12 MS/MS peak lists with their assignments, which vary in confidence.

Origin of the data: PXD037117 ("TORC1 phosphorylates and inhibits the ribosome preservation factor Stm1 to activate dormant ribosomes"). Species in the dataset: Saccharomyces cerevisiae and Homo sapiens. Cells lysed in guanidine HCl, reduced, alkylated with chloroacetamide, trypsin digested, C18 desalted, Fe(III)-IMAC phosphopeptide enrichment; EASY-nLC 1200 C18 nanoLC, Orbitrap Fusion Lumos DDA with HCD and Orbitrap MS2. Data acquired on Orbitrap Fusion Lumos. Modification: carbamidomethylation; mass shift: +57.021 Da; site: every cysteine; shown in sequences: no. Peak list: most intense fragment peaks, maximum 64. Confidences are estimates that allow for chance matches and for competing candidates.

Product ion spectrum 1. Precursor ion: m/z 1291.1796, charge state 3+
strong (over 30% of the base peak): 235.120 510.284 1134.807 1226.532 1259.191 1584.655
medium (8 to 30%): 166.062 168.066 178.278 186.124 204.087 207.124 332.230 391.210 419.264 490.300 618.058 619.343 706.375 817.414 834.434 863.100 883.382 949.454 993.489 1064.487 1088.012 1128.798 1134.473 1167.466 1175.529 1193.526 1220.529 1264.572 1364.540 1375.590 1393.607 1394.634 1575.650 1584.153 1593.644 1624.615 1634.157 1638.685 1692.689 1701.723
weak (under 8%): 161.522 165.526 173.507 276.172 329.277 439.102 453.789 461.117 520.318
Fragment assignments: none
Rank 1: not identified

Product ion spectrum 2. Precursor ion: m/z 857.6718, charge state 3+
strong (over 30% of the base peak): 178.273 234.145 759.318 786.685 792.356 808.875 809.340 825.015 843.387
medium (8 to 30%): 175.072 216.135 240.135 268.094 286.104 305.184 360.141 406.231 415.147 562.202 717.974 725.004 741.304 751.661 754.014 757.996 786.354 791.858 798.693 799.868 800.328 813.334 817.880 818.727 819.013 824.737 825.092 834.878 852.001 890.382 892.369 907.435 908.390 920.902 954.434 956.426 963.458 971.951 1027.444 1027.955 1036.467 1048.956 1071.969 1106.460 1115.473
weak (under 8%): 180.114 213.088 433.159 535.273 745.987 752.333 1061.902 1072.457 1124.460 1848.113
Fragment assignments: 825.015 -> precursor-H3PO4+++, 808.875 -> y_14-H3PO4++, 809.340 -> y_13++, 234.145 -> y_2, 759.318 -> b_7-H3PO4, 286.104 -> b_3-H2O, 406.231 -> y_4, 562.202 -> b_5, 305.184 -> y_3, 1106.460 -> y_10-H3PO4, 892.369 -> y_15-H3PO4++, 216.135 -> y_2-H2O, 175.072 -> a_2, 415.147 -> b_4-H2O, 800.328 -> y_13-H2O++, 908.390 -> y_8, 956.426 -> y_16-H3PO4++, 852.001 -> precursor-NH3+++, 890.382 -> y_8-H2O, 360.141 -> internal TEE, 433.159 -> b_4, 535.273 -> y_5
Rank 1: DSTEEKS[+79.9663]PRKEES[+79.9663]DEEETASK
Conf.: very high, 99%
Modifications: phosphorylation on S7 and phosphorylation on S13; Residues whose order the peaks leave open: D1-E4, K6-P8, R9-S13, D14-E16, S20-K21

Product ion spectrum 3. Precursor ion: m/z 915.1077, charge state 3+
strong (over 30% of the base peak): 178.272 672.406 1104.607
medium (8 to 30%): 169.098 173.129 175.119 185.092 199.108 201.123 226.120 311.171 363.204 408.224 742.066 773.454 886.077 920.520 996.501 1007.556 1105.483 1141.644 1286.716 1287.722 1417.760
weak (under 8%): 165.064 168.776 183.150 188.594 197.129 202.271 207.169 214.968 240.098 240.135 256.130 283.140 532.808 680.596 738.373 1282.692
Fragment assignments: none
Rank 1: not identified

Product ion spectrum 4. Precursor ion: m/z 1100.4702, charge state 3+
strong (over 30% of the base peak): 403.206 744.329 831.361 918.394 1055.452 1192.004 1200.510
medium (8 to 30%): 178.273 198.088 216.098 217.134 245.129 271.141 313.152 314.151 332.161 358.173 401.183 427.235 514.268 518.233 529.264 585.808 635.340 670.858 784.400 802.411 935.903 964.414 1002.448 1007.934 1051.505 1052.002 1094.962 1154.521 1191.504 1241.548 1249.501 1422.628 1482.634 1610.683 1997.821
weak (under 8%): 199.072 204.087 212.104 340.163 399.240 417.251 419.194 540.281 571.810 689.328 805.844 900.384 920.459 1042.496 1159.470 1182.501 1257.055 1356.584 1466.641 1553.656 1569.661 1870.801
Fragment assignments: 1200.510 -> y_25-H3PO4++, 403.206 -> y_5, 744.329 -> y_8, 1055.452 -> y_11, 918.394 -> y_10, 831.361 -> y_9, 1192.004 -> b_23++ iso1, 332.161 -> internal SPF, 1241.548 -> y_13, 314.151 -> internal SPF-H2O, 1191.504 -> b_23++, 1249.501 -> y_25++, 358.173 -> b_4, 1610.683 -> y_17-H3PO4, 271.141 -> b_3, 964.414 -> y_20-H3PO4++, 784.400 -> b_8-H2O, 216.098 -> internal QS, 217.134 -> internal PF-CO, 245.129 -> internal PF, 518.233 -> y_6, 1094.962 -> y_23-H3PO4++, 313.152 -> internal QSP, 1422.628 -> y_29-H3PO4++, 935.903 -> y_19-H3PO4++, 802.411 -> b_8, 1007.934 -> y_21-H3PO4++, 1154.521 -> y_12, 198.088 -> internal QS-H2O, 900.384 -> y_10-H2O, 1356.584 -> y_14, 1466.641 -> y_15-H2O, 1182.501 -> b_23-H2O++, 1257.055 -> y_26-H3PO4++, 805.844 -> y_17-H3PO4++, 1553.656 -> y_16-H3PO4, 419.194 -> internal SPFS, 340.163 -> b_4-H2O, 689.328 -> b_7, 1870.801 -> y_19-H3PO4, 212.104 -> internal PN
Rank 1: AAQSPFSIPNSSSGPYGS[+79.9663]QDSVHSSPEDGGGGR
Conf.: very high, 98%
Modifications: phosphorylation on S18; Residues whose order the peaks leave open: A1-Q3, P5-S7, P9-Q19, P26-E27, G29-R33

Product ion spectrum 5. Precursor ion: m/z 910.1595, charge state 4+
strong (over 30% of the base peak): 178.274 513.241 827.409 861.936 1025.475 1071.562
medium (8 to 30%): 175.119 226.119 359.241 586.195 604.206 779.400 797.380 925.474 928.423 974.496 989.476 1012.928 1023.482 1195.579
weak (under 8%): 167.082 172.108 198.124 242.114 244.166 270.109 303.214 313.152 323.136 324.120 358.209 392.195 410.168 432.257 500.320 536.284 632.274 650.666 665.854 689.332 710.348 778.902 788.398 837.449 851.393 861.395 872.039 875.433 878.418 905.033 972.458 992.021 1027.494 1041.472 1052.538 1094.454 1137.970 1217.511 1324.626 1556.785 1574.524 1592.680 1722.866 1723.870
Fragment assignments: none
Rank 1: unknown

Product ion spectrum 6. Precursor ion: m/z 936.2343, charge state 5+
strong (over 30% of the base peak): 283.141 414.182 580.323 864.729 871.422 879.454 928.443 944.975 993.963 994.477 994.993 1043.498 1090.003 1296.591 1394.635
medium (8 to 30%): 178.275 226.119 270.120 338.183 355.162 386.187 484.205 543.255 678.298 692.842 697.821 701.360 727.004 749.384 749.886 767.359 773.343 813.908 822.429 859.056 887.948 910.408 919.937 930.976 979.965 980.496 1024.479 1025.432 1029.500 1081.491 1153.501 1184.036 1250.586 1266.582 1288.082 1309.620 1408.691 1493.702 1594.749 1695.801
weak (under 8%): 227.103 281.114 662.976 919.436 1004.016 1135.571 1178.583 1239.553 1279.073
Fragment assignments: 928.443 -> b_16++, 993.963 -> b_17++, 994.477 -> b_17++ iso1, 1043.498 -> b_18++, 1090.003 -> y_20++, 1296.591 -> y_24++, 994.993 -> b_17++ iso2, 283.141 -> internal PQG, 944.975 -> b_17-H3PO4++, 580.323 -> b_6-H3PO4, 1394.635 -> y_13, 864.729 -> y_24+++, 879.454 -> b_16-H3PO4++, 871.422 -> b_15++, 414.182 -> internal PQGM, 270.120 -> y_2, 226.119 -> internal PQ, 1288.082 -> y_24-NH3++, 692.842 -> b_12++, 910.408 -> y_8, 1184.036 -> y_22++, 822.429 -> b_15-H3PO4++, 1081.491 -> y_20-NH3++, 749.886 -> b_13++ iso1, 749.384 -> b_13++, 355.162 -> internal PEQ, 678.298 -> b_6, 1153.501 -> y_10, 813.908 -> b_14++, 1025.432 -> y_9, 919.937 -> b_16-NH3++, 1266.582 -> y_11, 727.004 -> y_20+++, 484.205 -> internal PEQE, 1695.801 -> y_16, 773.343 -> y_7, 543.255 -> y_5, 1493.702 -> y_14, 1594.749 -> y_15, 697.821 -> y_13++, 1135.571 -> b_21-H3PO4++, 1239.553 -> y_23-NH3++, 227.103 -> internal PE, 919.436 -> b_16-H2O++, 662.976 -> b_17+++
Rank 1: APVSRS[+79.9663]PPREQVIEDNMVPQGMPEQETTVGAIQDHTESSVHN
Conf.: moderate, 75%
Other candidates: APVS[+79.9663]RSPPREQVIEDNMVPQGMPEQETTVGAIQDHTESSVHN, very low, 25%

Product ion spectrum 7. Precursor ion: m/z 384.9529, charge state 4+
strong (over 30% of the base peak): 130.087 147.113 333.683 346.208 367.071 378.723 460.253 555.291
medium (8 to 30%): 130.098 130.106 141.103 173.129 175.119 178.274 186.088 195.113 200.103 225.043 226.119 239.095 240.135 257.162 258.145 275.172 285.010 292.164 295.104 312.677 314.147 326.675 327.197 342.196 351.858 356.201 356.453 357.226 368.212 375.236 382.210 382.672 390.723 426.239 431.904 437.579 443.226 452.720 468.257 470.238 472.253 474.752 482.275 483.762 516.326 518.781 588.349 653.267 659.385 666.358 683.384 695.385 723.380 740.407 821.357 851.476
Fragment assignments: 460.253 -> y_4, 130.087 -> y_1-NH3, 147.113 -> y_1, 346.208 -> y_3, 378.723 -> y_7++, 472.253 -> internal SIRD, 588.349 -> y_5, 342.196 -> b_6-H3PO4++, 659.385 -> y_6, 258.145 -> y_2-NH3, 292.164 -> b_5-NH3++, 443.226 -> y_4-NH3, 257.162 -> y_2-H2O, 470.238 -> y_12+++, 390.723 -> b_7-H3PO4++, 851.476 -> b_8-H3PO4, 275.172 -> y_2, 314.147 -> internal NAQ, 683.384 -> b_6-H3PO4, 482.275 -> internal PAKNA, 382.672 -> b_6-NH3++, 426.239 -> b_8-H3PO4++, 357.226 -> internal SIR
Rank 1: KSIRDT[+79.9663]PAKNAQK
Conf.: low, 55%
Other candidates: KS[+79.9663]IRDTPAKNAQK, low, 45%

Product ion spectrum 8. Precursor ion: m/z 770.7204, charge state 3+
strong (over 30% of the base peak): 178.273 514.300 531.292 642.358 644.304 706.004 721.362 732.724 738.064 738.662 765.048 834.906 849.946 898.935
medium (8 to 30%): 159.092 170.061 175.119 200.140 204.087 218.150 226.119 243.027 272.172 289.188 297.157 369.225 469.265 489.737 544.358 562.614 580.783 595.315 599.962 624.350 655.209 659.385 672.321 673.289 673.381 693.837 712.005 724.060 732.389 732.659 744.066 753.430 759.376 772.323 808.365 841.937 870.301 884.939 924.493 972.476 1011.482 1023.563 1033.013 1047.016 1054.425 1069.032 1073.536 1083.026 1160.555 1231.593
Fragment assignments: none
Rank 1: no peptide assigned

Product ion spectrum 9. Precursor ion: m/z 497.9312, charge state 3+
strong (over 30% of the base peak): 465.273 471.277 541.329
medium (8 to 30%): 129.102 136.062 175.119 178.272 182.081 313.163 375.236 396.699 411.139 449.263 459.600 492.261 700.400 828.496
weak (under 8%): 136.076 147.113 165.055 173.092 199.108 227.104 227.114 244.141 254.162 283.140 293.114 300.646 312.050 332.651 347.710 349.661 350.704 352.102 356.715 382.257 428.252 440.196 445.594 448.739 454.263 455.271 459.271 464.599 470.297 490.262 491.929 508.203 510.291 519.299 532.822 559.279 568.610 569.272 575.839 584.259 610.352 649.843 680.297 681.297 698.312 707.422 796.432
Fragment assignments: 465.273 -> precursor-H3PO4+++, 541.329 -> y_9++, 700.400 -> y_6, 313.163 -> b_3-H3PO4, 411.139 -> b_3, 375.236 -> y_3, 175.119 -> y_1, 396.699 -> b_6++, 492.261 -> precursor-NH3+++, 828.496 -> y_7, 332.651 -> b_5++, 347.710 -> b_6-H3PO4++, 491.929 -> precursor-H2O+++, 510.291 -> b_9-H3PO4++, 559.279 -> b_9++, 254.162 -> internal PR, 707.422 -> internal PRKPID, 490.262 -> y_4, 382.257 -> internal PRK, 350.704 -> y_6++, 575.839 -> y_10-H3PO4++, 227.114 -> b_2-NH3, 454.263 -> internal KPID, 610.352 -> b_11-H3PO4++, 244.141 -> b_2
Rank 1: SRS[+79.9663]PRKPIDSLR
Conf.: very high, 99%
Modifications: phosphorylation on S3; Residues whose order the peaks leave open: S1-R2, P4-R5, P7-I8, S10-L11

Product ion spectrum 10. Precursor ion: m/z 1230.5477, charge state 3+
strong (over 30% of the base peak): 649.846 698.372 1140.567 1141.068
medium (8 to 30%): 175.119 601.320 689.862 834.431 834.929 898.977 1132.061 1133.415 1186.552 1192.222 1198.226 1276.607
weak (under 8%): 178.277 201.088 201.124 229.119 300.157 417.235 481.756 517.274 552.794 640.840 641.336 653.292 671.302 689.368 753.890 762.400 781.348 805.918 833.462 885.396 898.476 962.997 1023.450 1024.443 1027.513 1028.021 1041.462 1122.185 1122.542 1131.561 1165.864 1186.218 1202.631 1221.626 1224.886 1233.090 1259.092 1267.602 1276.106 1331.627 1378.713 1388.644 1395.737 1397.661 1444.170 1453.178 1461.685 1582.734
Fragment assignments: 698.372 -> y_13++, 1141.068 -> y_21++ iso1, 1140.567 -> y_21++, 649.846 -> y_12++, 601.320 -> y_11++, 1132.061 -> y_21-NH3++, 834.929 -> y_16++ iso1, 834.431 -> y_16++, 689.862 -> y_13-NH3++, 175.119 -> y_1, 1276.607 -> y_24-H3PO4++ iso1, 898.977 -> y_17++ iso1, 689.368 -> y_13-H2O++, 962.997 -> y_18++, 898.476 -> y_17++, 201.124 -> a_2, 1028.021 -> y_19++ iso1, 517.274 -> y_9++, 481.756 -> y_8++, 1131.561 -> y_21-H2O++, 417.235 -> y_7++, 753.890 -> y_14-NH3++, 641.336 -> y_12-NH3++, 229.119 -> b_2, 1378.713 -> y_13-NH3, 805.918 -> y_15++, 201.088 -> internal AE, 1276.106 -> y_24-H3PO4++, 1027.513 -> y_19++, 1395.737 -> y_13, 640.840 -> y_12-H2O++, 653.292 -> b_6-H2O, 1224.886 -> precursor-NH3+++, 1024.443 -> b_9-NH3, 762.400 -> y_14++, 1023.450 -> b_9-H2O, 833.462 -> y_7, 671.302 -> b_6, 1041.462 -> b_9, 300.157 -> b_3, 552.794 -> y_10++, 781.348 -> b_7-H2O
Rank 1: EVAENQQNQSS[+79.9663]DPEEEKGSQPPPAAESQSSLRR
Conf.: low, 50%
Other candidates: EVAENQQNQS[+79.9663]SDPEEEKGSQPPPAAESQSSLRR, low, 45%

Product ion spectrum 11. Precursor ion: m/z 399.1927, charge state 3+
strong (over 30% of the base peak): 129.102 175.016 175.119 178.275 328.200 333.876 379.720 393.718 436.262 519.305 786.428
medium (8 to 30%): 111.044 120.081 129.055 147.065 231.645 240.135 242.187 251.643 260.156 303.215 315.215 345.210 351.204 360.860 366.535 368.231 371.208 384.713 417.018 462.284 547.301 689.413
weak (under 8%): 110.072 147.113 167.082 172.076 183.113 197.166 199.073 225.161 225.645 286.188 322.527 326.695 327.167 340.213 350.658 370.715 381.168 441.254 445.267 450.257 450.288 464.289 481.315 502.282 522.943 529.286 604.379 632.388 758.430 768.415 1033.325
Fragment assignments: 519.305 -> y_4-H3PO4, 175.119 -> y_1, 303.215 -> y_2, 260.156 -> y_4-H3PO4++, 120.081 -> Imm-F, 242.187 -> b_2, 366.535 -> precursor-H3PO4+++, 481.315 -> b_5-H3PO4, 225.161 -> b_2-NH3, 286.188 -> y_2-NH3
Rank 1: KIVAS[+79.9663]FS[+79.9663]KR
Conf.: very high, 99%
Modifications: phosphorylation on S5 and phosphorylation on S7; Residues whose order the peaks leave open: K1-I2, V3-S7

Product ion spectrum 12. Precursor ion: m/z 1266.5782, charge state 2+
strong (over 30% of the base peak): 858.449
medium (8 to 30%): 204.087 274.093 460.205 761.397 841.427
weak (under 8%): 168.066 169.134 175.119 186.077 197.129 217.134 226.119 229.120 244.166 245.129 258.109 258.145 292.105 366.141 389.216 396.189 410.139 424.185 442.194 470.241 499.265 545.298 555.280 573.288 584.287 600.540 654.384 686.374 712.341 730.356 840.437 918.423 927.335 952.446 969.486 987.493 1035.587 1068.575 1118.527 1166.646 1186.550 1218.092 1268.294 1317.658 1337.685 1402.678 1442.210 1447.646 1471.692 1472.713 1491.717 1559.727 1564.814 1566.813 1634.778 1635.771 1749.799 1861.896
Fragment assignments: 858.449 -> y_7, 841.427 -> y_7-NH3, 460.205 -> b_5, 761.397 -> y_6, 969.486 -> y_8-H2O, 1118.527 -> y_9, 987.493 -> y_8, 1635.771 -> y_14-H3PO4 iso1, 573.288 -> b_6, 584.287 -> internal PPFQN, 389.216 -> y_3, 1472.713 -> y_13-H3PO4 iso1, 555.280 -> b_6-H2O, 442.194 -> b_5-H2O, 712.341 -> internal PPFQNQ, 1634.778 -> y_14-H3PO4, 1861.896 -> y_16-H3PO4, 545.298 -> a_6, 1402.678 -> y_12, 258.145 -> b_3, 499.265 -> y_4-H2O, 217.134 -> internal LM-CO, 686.374 -> b_7, 470.241 -> internal PPFQ, 1471.692 -> y_13-H3PO4, 229.120 -> internal DI, 245.129 -> internal LM
Rank 1: LGSSDILNYS[+79.9663]GNLMEPPFQNQK
Conf.: very high, 99%
Modifications: phosphorylation on S10; Residues whose order the peaks leave open: L1-S3, S4-D5, N8-S10, G11-L13, P17-Q19, N20-K22